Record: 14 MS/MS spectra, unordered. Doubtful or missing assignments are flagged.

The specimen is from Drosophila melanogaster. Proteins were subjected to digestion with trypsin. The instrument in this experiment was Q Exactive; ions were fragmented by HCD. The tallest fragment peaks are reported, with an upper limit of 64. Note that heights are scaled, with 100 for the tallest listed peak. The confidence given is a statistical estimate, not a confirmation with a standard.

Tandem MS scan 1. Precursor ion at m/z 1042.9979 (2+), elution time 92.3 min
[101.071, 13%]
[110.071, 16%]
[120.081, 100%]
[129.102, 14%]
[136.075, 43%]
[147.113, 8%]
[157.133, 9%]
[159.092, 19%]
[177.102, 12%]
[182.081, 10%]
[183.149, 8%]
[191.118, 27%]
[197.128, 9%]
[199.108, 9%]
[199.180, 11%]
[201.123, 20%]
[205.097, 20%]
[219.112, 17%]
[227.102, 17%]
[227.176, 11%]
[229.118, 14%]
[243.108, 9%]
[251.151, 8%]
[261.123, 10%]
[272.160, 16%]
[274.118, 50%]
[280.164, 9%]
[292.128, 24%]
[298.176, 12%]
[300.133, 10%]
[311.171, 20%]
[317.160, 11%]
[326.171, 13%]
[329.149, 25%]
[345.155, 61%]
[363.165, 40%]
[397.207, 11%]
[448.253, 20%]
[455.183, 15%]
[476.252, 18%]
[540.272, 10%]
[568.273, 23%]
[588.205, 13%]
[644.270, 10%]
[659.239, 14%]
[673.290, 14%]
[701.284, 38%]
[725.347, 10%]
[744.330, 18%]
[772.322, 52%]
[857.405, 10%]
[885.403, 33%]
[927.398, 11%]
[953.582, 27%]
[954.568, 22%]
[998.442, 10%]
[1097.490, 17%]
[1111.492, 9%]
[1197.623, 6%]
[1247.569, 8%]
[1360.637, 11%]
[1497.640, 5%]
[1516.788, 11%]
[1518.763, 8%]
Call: GFSAILAGDYDHLPEVAFY (strong)
Modified residues: none; Backbone bonds with an ion: 8 of 18; Order not shown by the fragments: G1-F2, L6-H12, P14-A17
Labelled peaks:
110.07: imm(H)
120.08: imm(F)
136.08: imm(Y)
177.10: a2
182.08: y1
205.10: b2
272.16: SAI internal
274.12: b3-H2O
292.13: b3
326.17: PEV internal
329.15: y2
345.16: b4-H2O
363.17: b4
397.21: PEVA internal
448.25: a5
476.25: b5
725.35: y6
1247.57: b12
1360.64: b13

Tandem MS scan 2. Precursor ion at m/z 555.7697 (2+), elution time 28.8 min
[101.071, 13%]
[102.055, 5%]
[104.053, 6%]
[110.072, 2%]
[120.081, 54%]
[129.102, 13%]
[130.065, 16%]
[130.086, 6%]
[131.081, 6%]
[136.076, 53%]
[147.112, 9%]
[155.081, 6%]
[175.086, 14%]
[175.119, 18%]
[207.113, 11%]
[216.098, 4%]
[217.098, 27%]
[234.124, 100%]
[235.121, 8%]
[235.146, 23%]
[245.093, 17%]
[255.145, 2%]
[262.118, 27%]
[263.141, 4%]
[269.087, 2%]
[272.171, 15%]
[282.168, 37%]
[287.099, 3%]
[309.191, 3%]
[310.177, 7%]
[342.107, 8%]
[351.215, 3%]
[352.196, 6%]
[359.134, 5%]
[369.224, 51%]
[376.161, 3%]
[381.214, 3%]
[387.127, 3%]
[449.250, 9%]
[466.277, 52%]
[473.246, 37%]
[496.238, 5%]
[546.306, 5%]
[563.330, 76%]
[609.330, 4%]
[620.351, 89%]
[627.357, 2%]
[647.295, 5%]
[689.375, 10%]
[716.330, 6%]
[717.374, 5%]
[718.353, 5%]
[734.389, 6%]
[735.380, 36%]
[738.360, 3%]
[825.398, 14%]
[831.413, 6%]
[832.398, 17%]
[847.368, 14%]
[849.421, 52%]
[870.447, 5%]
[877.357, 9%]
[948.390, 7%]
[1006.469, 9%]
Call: NFNN(deam)GPPPPR (very strong)
Modified residues: deamidation on N4; Backbone bonds with an ion: 8 of 9; Order not shown by the fragments: N1-F2
Labelled peaks:
120.08: imm(F)
155.08: GP internal
175.12: y1
234.12: a2
245.09: b2-NH3
255.15: y2-NH3
262.12: b2
272.17: y2
282.17: y5²⁺
287.10: NN(deam)G internal
351.22: y3-H2O
352.20: y3-NH3
359.13: b3-NH3
369.22: y3
376.16: b3
449.25: y4-NH3
466.28: y4
546.31: y5-NH3
563.33: y5
620.35: y6
718.35: y7-NH3
735.38: y7
832.40: y8-NH3
849.42: y8

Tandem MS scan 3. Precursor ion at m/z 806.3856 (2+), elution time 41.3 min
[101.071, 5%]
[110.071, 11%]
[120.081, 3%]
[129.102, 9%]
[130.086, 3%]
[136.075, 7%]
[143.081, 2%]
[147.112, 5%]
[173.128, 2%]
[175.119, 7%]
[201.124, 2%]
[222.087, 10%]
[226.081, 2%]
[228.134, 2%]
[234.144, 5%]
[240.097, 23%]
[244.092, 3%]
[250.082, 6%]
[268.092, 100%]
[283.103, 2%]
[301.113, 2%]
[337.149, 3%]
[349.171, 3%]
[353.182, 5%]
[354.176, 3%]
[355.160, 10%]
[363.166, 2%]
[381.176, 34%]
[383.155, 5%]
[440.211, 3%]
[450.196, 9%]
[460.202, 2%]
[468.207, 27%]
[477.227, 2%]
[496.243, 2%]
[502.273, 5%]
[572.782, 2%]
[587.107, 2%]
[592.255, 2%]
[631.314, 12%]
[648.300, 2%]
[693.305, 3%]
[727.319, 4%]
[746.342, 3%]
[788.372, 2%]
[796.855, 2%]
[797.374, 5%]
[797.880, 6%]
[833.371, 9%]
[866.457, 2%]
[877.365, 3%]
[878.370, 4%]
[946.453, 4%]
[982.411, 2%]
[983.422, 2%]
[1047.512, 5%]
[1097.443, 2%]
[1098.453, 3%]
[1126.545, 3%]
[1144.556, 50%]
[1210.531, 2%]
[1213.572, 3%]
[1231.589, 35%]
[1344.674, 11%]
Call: EHLSPTLSDEAQQR with an M+1 precursor (strong)
Modified residues: none; Backbone bonds with an ion: 10 of 13; Order not shown by the fragments: E1-H2, A11-Q13
Labelled peaks:
101.07: imm(Q)
110.07: imm(H)
175.12: y1
502.27: y4
572.78: y10²⁺
631.31: y5
746.34: y6
797.37: p-NH3²⁺
797.88: p-NH3²⁺ 13C
833.37: y7
946.45: y8
1047.51: y9
1126.55: y10-H2O
1144.56: y10
1213.57: y11-H2O
1231.59: y11
1344.67: y12

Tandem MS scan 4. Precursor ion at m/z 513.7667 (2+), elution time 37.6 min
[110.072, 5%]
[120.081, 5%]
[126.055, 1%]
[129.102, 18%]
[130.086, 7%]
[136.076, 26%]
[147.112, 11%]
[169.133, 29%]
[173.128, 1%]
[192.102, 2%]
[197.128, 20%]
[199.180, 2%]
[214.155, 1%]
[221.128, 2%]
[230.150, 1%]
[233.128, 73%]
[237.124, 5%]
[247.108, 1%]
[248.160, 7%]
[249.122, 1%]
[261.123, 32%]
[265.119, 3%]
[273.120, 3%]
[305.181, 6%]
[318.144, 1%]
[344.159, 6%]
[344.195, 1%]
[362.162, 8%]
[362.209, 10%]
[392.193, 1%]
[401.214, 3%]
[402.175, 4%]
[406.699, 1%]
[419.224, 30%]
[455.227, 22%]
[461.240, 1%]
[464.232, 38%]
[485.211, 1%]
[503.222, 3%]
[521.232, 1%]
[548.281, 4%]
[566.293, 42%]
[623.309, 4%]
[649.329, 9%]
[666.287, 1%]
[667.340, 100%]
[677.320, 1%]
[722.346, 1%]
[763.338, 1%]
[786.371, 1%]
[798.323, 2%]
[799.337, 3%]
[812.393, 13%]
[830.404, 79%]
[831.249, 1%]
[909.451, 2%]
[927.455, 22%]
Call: YPPTFGGGTK with an M+2 precursor (moderate); else PYPTFGGGTK with an M+2 precursor (very weak)
Labelled peaks (top candidate):
120.08: imm(F)
129.10: y1-H2O
130.09: y1-NH3
136.08: imm(Y)
147.11: y1
221.13: TF-CO internal
230.15: y2-H2O
233.13: a2
248.16: y2
249.12: TF internal
261.12: b2
273.12: GGGT internal
305.18: y3
344.20: y4-H2O
401.21: y5-H2O
419.22: y5
548.28: y6-H2O
566.29: y6
649.33: y7-H2O
667.34: y7

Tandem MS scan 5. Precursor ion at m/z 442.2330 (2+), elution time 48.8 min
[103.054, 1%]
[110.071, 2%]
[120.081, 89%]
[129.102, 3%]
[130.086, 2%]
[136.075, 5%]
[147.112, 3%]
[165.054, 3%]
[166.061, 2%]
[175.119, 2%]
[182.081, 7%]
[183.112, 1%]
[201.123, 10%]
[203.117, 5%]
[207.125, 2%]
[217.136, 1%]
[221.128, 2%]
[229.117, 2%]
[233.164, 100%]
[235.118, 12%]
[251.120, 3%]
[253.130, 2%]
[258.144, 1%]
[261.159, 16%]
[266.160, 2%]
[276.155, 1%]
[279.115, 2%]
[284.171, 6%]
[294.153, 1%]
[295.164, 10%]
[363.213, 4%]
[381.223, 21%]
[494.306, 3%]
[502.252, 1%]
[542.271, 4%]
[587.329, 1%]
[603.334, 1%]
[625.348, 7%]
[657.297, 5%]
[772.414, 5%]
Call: FMLDVEK with an M+2 precursor (very weak)
Labelled peaks:
120.08: imm(F)
129.10: y1-H2O
130.09: y1-NH3
147.11: y1
251.12: a2
258.14: y2-H2O
276.16: y2
279.12: b2
603.33: y5

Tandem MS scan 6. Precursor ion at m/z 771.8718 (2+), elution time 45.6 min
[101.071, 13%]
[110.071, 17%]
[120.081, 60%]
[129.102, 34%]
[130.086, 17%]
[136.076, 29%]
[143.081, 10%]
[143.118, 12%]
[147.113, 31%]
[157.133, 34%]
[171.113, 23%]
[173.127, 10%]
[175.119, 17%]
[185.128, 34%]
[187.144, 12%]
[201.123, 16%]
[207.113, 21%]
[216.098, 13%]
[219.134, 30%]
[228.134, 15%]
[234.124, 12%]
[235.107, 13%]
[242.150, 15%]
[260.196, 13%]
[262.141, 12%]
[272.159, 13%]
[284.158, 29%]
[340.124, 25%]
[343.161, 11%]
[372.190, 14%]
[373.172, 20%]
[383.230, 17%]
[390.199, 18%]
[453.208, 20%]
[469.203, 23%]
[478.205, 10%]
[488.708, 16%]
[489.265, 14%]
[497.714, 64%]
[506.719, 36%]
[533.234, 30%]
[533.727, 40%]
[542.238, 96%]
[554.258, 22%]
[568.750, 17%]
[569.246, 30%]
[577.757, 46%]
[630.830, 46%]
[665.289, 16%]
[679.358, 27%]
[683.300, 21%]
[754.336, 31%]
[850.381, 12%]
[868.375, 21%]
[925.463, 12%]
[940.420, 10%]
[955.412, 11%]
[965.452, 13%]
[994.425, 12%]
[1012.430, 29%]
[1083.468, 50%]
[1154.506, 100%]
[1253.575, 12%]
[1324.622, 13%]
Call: DSHLTEANSGAAVALS (very strong)
Modified residues: none; Backbone bonds with an ion: 12 of 15; Order not shown by the fragments: D1-H3, L15-S16
Labelled peaks:
110.07: imm(H)
143.08: AA internal
143.12: AV-CO internal
157.13: AL-CO internal
171.11: AV internal
185.13: AL internal
201.12: y2-H2O
216.10: SGA internal
219.13: y2
242.15: AAV internal
272.16: y3-H2O
340.12: b3
453.21: b4
469.20: b9-H2O²⁺
478.21: b9²⁺
497.71: b10-H2O²⁺
506.72: b10²⁺
533.23: b11-H2O²⁺
533.73: b11-NH3²⁺
542.24: b11²⁺
554.26: b5
568.75: b12-H2O²⁺
569.25: b12-NH3²⁺
577.76: b12²⁺
665.29: b6-H2O
683.30: b6
754.34: b7
868.38: b8
955.41: b9
994.43: b10-H2O
1012.43: b10
1083.47: b11
1154.51: b12
1253.58: b13
1324.62: b14

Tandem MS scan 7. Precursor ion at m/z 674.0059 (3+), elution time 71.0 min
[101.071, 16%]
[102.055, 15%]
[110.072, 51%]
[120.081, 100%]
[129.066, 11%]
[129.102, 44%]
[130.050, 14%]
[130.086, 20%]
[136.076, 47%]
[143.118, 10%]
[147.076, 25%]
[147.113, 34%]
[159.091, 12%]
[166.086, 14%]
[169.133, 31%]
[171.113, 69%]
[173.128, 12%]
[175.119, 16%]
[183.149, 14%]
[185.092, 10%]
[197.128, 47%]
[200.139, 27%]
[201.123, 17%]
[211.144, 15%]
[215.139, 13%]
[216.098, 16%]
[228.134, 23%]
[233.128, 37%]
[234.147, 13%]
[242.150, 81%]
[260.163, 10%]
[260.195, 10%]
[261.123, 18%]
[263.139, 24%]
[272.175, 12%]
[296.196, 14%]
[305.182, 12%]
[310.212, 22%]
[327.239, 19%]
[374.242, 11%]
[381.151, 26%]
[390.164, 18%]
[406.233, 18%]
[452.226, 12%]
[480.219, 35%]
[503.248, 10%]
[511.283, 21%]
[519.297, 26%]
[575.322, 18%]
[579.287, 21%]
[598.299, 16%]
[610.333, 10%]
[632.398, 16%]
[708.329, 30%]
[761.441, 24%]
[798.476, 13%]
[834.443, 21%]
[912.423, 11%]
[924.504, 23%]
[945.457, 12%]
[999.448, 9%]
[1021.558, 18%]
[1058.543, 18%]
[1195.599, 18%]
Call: DAGHVVEFGSPYELLTASK (very strong)
Modified residues: none; Backbone bonds with an ion: 14 of 18; Order not shown by the fragments: D1-H4, F8-G9
Labelled peaks:
102.06: imm(E)
110.07: imm(H)
120.08: imm(F)
129.10: y1-H2O
130.09: y1-NH3
136.08: imm(Y)
147.11: y1
216.10: a3
234.15: y2
260.16: y5²⁺
305.18: y3
381.15: b4
390.16: PYE internal
406.23: y4
452.23: a5
480.22: b5
503.25: PYEL internal
511.28: y9²⁺
579.29: b6
632.40: y6
708.33: b7
761.44: y7
912.42: b9
924.50: y8
999.45: b10
1021.56: y9

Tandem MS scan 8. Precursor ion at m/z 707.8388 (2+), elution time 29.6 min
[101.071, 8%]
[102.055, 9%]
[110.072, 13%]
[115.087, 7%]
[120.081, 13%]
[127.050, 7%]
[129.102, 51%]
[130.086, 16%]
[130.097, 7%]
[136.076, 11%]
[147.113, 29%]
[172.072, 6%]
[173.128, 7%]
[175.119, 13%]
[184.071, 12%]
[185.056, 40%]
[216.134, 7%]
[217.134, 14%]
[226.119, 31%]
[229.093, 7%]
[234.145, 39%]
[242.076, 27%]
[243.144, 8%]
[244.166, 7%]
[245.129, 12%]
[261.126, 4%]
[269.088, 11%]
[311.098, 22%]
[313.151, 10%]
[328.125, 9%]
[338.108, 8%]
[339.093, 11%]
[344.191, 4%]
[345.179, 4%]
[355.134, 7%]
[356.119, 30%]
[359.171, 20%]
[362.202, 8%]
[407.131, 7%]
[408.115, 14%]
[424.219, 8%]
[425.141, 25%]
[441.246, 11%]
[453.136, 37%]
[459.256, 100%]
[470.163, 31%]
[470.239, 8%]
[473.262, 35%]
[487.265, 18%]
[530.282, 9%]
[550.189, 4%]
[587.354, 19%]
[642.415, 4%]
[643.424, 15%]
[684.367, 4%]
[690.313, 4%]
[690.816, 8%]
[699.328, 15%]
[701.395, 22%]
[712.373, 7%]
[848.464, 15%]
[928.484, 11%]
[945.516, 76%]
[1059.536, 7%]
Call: SN(-nh3)GNNPFNKPQSK (moderate)
Labelled peaks:
101.07: imm(Q)
120.08: imm(F)
129.10: y1-H2O
130.09: y1-NH3
147.11: y1
172.07: GN internal
185.06: b2
216.13: y2-H2O
217.13: PF-CO internal
226.12: PQ internal
229.09: NN internal
234.15: y2
242.08: b3
243.14: NK internal
245.13: PF internal
269.09: N(-nh3)GN internal
313.15: PQS internal
328.13: a4
338.11: b4-H2O
339.09: b4-NH3
344.19: y3-H2O
345.18: y3-NH3
356.12: b4
359.17: NPF internal
362.20: y3
441.25: y4-H2O
453.14: b5-NH3
459.26: y4
470.16: b5
473.26: y8²⁺
487.27: PFNK internal
530.28: y9²⁺
550.19: b6-NH3
587.35: y5
684.37: y6-NH3
699.33: p-NH3²⁺
701.40: y6
712.37: PFNKPQ internal
848.46: y7
928.48: y8-NH3
945.52: y8

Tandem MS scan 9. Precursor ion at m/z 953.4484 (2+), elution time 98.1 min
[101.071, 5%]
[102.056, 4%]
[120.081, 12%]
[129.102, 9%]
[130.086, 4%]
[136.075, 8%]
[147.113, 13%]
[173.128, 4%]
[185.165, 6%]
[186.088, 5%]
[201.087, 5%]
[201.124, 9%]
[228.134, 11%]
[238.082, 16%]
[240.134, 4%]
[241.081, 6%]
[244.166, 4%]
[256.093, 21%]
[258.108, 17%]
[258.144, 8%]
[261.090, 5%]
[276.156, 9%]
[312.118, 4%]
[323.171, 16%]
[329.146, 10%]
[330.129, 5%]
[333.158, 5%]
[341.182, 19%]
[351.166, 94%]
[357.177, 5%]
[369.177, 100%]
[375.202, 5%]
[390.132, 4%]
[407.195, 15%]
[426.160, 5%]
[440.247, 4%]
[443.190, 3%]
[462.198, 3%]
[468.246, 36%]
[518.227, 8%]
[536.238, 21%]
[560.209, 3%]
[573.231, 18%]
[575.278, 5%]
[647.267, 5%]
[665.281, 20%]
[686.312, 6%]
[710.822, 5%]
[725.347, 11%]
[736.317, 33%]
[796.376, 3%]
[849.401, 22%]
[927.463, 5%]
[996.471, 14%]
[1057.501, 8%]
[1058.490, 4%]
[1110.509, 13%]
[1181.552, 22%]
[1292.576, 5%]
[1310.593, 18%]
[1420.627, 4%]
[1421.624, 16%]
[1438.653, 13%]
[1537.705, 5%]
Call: AN(-nh3)SLVQEANFLAEEMEK (weak)
Labelled peaks:
101.07: imm(Q)
102.06: imm(E)
120.08: imm(F)
129.10: y1-H2O
130.09: y1-NH3
147.11: y1
173.13: SL-CO internal
186.09: AN internal
201.09: EA internal
201.12: SL internal
228.13: VQ internal
238.08: b3-H2O
256.09: b3
258.11: QE internal
258.14: y2-H2O
261.09: EM internal
276.16: y2
312.12: AEE-H2O internal
329.15: QEA internal
330.13: AEE internal
333.16: ANF internal
341.18: a4
351.17: b4-H2O
357.18: VQE internal
369.18: b4
375.20: NFL internal
390.13: EEM internal
407.20: y3
440.25: a5
443.19: QEAN internal
462.20: EANF internal
468.25: b5
518.23: y4-H2O
536.24: y4
647.27: y5-H2O
665.28: y5
710.82: y12-H2O²⁺
725.35: b7
736.32: y6
796.38: b8
849.40: y7
996.47: y8
1057.50: b10
1110.51: y9
1181.55: y10
1292.58: y11-H2O
1310.59: y11
1421.62: y12-NH3
1438.65: y12

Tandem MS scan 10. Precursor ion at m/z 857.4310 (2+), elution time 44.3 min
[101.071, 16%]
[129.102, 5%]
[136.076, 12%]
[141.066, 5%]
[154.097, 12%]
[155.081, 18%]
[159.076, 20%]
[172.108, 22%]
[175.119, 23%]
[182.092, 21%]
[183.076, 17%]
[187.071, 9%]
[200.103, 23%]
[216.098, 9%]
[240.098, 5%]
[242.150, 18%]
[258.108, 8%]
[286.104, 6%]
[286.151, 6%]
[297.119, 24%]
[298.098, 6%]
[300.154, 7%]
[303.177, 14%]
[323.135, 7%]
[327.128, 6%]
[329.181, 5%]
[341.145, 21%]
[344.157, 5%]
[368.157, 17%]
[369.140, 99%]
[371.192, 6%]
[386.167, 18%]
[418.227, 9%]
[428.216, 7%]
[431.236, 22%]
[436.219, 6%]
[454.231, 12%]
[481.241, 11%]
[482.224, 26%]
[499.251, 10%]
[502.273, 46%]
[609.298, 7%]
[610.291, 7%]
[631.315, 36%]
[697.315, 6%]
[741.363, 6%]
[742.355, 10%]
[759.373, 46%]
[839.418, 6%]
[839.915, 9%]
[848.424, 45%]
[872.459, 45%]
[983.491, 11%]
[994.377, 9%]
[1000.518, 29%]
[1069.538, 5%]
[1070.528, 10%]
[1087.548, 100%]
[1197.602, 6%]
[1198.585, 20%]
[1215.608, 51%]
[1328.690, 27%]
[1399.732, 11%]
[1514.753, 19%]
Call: QAN(deam)ALQSQLQEAQQR (very strong)
Modified residues: deamidation on N3; Backbone bonds with an ion: 13 of 14; Order not shown by the fragments: Q1-A2
Labelled peaks:
101.07: a1
159.08: AN(deam)-CO internal
172.11: a2
175.12: y1
182.09: b2-H2O
183.08: b2-NH3
187.07: AN(deam) internal
200.10: b2
216.10: QS internal
240.10: QE-H2O internal
242.15: LQ internal
258.11: QE internal
286.15: y2-NH3
297.12: b3-H2O
300.15: N(deam)AL internal
303.18: y2
329.18: LQS internal
344.16: QSQ internal
368.16: b4-H2O
369.14: b4-NH3
371.19: LQE internal
386.17: b4
428.22: y7-NH3²⁺
431.24: y3
481.24: b5-H2O
482.22: b5-NH3
499.25: b5
502.27: y4
609.30: b6-H2O
631.32: y5
697.32: b7-NH3
741.36: y6-H2O
742.36: y6-NH3
759.37: y6
848.42: p-H2O²⁺
872.46: y7
983.49: y8-NH3
1000.52: y8
1069.54: y9-H2O
1070.53: y9-NH3
1087.55: y9
1197.60: y10-H2O
1198.59: y10-NH3
1215.61: y10
1328.69: y11
1399.73: y12
1514.75: y13

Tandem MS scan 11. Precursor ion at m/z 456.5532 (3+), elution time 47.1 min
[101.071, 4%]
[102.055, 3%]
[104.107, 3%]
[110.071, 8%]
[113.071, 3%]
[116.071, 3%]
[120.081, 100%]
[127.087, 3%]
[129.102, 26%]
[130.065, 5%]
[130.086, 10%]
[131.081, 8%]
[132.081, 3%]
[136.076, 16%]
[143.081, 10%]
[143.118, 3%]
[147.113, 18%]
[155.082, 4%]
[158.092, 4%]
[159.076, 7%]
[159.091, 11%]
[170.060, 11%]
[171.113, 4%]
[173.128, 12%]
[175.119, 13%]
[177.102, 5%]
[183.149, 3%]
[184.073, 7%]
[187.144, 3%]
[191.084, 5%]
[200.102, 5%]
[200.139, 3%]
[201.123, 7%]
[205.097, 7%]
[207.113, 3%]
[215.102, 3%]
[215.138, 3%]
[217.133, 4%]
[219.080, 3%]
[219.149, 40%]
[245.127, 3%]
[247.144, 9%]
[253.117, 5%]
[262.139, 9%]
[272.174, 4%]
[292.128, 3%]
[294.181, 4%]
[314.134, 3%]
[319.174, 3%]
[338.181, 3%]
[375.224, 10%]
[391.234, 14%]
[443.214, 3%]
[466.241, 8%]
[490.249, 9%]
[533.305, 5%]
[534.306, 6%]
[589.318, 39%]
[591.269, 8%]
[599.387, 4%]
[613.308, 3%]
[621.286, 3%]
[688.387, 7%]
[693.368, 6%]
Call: TGPTDFKDDPFK (moderate)
Labelled peaks:
120.08: imm(F)
129.10: y1-H2O
130.09: y1-NH3
131.08: a2
147.11: y1
159.08: b2
294.18: y2
314.13: PTD internal
391.23: y3
621.29: y5

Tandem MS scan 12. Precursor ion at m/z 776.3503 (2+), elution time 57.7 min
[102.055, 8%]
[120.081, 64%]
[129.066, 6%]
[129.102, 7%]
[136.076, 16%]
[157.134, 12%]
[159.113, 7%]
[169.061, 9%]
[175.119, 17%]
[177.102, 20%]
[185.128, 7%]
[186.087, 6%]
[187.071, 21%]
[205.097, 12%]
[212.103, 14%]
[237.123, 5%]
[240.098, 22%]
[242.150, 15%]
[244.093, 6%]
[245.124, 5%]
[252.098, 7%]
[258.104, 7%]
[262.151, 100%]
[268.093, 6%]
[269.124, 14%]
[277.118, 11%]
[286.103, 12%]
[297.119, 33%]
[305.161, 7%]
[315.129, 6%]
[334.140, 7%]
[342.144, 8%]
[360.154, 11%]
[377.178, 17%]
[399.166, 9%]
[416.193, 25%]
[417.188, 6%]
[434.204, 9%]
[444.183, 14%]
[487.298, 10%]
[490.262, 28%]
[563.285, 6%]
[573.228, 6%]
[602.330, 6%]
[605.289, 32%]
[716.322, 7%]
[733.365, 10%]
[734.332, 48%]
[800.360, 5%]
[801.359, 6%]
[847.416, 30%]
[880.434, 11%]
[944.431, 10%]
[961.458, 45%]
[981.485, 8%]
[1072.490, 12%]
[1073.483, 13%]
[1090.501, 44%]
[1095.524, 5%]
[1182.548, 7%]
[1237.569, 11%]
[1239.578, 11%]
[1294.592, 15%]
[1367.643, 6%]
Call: EGAGFENLEDLN(deam)SR (very strong)
Modified residues: deamidation on N12; Backbone bonds with an ion: 12 of 13; Order not shown by the fragments: E1-G2
Labelled peaks:
102.06: a1
120.08: imm(F)
129.07: GA internal
169.06: b2-H2O
175.12: y1
177.10: GF-CO internal
186.09: GAG internal
187.07: b2
205.10: GF internal
240.10: b3-H2O
244.09: EN internal
245.12: y2-NH3
262.15: y2
277.12: FE internal
297.12: b4-H2O
315.13: b4
334.14: GFE internal
360.15: y3-NH3
377.18: y3
444.18: b5-H2O
490.26: y4
573.23: b6-H2O
605.29: y5
716.32: y6-H2O
734.33: y6
800.36: b8-H2O
847.42: y7
944.43: y8-NH3
961.46: y8
1072.49: y9-H2O
1073.48: y9-NH3
1090.50: y9
1237.57: y10
1294.59: y11

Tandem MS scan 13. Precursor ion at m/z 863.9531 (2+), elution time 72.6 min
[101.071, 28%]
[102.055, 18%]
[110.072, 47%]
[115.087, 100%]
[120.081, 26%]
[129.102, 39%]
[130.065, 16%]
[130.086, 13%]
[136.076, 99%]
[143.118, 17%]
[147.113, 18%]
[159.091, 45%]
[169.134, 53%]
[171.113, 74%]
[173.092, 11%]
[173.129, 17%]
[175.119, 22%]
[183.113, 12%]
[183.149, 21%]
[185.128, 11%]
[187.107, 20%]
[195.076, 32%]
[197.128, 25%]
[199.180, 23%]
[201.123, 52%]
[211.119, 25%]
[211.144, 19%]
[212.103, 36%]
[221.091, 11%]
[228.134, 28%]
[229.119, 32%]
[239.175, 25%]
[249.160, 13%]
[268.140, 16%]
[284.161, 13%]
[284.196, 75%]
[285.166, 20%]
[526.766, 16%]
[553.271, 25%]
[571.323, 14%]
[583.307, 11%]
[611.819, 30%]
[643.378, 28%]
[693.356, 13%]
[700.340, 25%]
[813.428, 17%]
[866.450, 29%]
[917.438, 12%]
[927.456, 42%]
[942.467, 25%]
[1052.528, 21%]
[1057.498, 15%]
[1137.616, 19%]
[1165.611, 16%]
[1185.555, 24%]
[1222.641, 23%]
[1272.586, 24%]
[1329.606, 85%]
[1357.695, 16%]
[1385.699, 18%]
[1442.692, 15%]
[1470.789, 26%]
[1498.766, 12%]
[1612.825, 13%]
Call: VALIGSGADELFGGYTR with an M+1 precursor (strong)
Modified residues: none; Backbone bonds with an ion: 11 of 16; Order not shown by the fragments: V1-A2, G7-A8, G13-T16
Labelled peaks:
102.06: imm(E)
120.08: imm(F)
136.08: imm(Y)
143.12: a2
171.11: b2
175.12: y1
284.20: b3
553.27: y5
700.34: y6
813.43: y7
942.47: y8
1057.50: y9
1185.56: y11
1272.59: y12
1329.61: y13
1442.69: y14

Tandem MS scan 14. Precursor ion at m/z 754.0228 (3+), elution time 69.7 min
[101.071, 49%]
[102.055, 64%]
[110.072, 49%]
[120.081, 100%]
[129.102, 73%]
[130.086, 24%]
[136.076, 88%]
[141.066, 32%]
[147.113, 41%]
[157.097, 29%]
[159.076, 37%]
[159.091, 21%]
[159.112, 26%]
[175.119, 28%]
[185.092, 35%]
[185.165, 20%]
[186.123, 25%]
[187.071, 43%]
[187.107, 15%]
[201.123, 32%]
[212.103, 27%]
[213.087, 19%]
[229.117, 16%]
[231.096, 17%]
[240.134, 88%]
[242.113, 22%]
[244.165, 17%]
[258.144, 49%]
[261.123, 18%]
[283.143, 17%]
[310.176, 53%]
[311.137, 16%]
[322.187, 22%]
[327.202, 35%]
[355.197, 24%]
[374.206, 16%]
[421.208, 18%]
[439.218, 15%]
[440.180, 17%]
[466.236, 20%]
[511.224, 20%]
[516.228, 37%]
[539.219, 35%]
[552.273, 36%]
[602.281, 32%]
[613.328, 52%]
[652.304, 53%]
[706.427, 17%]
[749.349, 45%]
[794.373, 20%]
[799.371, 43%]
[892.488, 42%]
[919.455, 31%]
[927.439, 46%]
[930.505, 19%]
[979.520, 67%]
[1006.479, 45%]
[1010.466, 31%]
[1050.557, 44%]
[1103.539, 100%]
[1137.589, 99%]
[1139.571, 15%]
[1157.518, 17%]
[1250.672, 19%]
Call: ADGSAHLFQTEPSGIFYEYK (very strong)
Modified residues: none; Backbone bonds with an ion: 13 of 19; Order not shown by the fragments: A1-D2, G3-H6, T10-E11, G14-I15
Labelled peaks:
101.07: imm(Q)
102.06: imm(E)
110.07: imm(H)
120.08: imm(F)
129.10: y1-H2O
130.09: y1-NH3
136.08: imm(Y)
147.11: y1
157.10: PS-CO internal
159.08: a2
185.09: PS internal
187.07: b2
213.09: TE-H2O internal
231.10: TE internal
240.13: SGI-H2O internal
242.11: PSG internal
258.14: SGI internal
283.14: FY-CO internal
310.18: y2
311.14: FY internal
322.19: AHL internal
355.20: PSGI internal
421.21: y3-H2O
439.22: y3
440.18: FYE internal
511.22: a6
539.22: b6
552.27: y9²⁺
602.28: y4
652.30: b7
749.35: y5
799.37: b8
919.46: y7
927.44: b9
1006.48: y8
1010.47: b10-H2O
1103.54: y9
1157.52: b11